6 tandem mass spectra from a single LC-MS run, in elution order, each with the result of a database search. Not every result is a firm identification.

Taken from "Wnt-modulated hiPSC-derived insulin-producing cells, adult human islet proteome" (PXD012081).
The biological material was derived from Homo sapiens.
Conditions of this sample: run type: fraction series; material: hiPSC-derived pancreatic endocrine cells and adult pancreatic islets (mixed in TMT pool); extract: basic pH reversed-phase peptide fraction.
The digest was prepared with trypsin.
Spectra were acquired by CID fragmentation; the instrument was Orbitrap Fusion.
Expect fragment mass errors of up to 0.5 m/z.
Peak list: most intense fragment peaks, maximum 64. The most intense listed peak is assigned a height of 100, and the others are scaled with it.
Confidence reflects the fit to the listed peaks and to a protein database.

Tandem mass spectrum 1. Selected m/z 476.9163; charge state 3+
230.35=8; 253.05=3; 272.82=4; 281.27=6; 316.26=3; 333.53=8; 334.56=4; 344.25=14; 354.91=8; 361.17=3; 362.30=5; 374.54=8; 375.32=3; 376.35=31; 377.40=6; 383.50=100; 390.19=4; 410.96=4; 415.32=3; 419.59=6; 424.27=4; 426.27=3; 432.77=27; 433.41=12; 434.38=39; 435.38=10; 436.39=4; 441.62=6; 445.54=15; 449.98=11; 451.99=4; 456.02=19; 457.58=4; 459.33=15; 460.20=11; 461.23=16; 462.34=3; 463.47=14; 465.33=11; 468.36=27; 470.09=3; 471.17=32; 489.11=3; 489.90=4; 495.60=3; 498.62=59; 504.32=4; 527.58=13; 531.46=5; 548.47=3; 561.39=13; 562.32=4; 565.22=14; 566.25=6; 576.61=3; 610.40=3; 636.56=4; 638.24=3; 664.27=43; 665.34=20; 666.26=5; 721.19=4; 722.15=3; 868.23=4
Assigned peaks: no assignments
Putative peptide: unknown

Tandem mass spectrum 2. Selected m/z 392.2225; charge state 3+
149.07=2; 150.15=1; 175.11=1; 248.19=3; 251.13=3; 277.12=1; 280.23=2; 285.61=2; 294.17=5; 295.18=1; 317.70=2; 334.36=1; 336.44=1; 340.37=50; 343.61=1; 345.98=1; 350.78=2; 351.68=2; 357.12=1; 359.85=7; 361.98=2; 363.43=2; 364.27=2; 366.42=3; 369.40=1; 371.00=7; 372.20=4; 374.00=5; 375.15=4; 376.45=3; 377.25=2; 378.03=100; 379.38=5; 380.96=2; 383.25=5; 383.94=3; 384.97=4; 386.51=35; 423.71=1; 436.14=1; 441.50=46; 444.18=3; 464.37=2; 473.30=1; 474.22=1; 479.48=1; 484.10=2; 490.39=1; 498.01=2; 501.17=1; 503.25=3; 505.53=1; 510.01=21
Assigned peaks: no assignments
Putative peptide: unknown

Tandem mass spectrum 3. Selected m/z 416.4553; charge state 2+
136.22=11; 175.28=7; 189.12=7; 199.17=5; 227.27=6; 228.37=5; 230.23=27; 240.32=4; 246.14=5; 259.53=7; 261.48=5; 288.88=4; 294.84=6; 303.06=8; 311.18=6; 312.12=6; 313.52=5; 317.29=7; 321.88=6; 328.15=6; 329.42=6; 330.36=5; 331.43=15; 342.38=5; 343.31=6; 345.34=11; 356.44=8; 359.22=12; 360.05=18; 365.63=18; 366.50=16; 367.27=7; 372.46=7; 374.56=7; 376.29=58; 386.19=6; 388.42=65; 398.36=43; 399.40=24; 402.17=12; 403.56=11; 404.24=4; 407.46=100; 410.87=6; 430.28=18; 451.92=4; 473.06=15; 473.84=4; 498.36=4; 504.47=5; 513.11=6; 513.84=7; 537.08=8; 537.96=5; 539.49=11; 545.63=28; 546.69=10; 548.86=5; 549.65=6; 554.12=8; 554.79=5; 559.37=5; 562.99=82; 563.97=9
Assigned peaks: no assignments
Putative peptide: none found

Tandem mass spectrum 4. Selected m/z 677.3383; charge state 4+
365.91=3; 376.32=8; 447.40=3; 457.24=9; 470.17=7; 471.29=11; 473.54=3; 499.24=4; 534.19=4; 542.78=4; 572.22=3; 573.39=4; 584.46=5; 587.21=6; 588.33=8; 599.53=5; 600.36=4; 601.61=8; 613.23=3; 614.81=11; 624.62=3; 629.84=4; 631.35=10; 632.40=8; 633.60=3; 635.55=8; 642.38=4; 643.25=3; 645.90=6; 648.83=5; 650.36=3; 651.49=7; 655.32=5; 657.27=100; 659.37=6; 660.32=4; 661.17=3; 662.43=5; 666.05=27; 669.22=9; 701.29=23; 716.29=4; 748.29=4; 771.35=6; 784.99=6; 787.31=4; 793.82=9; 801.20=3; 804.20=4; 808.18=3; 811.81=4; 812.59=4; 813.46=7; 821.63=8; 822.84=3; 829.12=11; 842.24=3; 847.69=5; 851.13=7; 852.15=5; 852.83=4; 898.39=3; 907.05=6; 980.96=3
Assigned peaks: no assignments
Putative peptide: not identified

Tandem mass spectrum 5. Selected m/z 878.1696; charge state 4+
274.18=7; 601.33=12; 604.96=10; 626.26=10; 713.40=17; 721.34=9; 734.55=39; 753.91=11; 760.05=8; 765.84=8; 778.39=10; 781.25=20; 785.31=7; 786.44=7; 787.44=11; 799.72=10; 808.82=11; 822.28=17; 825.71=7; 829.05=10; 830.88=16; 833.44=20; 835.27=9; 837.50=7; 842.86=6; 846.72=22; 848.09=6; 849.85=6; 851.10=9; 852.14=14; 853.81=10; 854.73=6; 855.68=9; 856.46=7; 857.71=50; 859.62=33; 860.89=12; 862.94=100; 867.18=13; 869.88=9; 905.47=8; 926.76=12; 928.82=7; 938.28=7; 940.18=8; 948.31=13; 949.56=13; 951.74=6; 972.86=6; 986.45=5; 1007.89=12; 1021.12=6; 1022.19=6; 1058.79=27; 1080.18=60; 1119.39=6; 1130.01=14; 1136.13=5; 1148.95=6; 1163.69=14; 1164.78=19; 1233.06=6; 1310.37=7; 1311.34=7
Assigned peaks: 274.18 (y2 +VR) | 734.55 (y6) | 713.40 (y13 2+) | 1163.69 (y19 2+) | 601.33 (b4) | 938.28 (b13 2+) | 986.45 (b14 2+ +P) | 859.62 (b20 3+) | 1007.89 (b24 3+) | 787.44 (b6-H2O)
Putative peptide: [TMT6plex]-AGQDM[Oxidation]GLEHGFEK[TMT6plex]PLDSAMSAEEDTDVR
P(correct): 60%
Other candidates: [TMT6plex]-AGQDMGLEHGFEK[TMT6plex]PLDSAM[Oxidation]SAEEDTDVR [5%]
The fragments leave the site open.

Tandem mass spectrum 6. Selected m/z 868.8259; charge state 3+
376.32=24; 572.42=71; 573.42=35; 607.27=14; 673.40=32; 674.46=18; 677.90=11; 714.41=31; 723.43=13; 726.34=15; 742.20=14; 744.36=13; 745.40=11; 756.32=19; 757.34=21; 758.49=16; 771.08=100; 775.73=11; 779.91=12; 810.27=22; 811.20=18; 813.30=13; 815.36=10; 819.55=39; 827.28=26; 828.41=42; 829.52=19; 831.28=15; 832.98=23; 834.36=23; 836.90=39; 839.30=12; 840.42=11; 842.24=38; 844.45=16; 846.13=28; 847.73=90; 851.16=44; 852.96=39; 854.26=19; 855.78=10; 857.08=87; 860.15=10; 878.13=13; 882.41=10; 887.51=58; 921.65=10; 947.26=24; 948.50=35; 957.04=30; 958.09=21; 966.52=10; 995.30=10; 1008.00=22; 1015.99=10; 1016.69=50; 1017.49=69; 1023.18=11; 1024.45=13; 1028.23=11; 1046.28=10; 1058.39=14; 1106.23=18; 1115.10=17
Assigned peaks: no assignments
Putative peptide: unassigned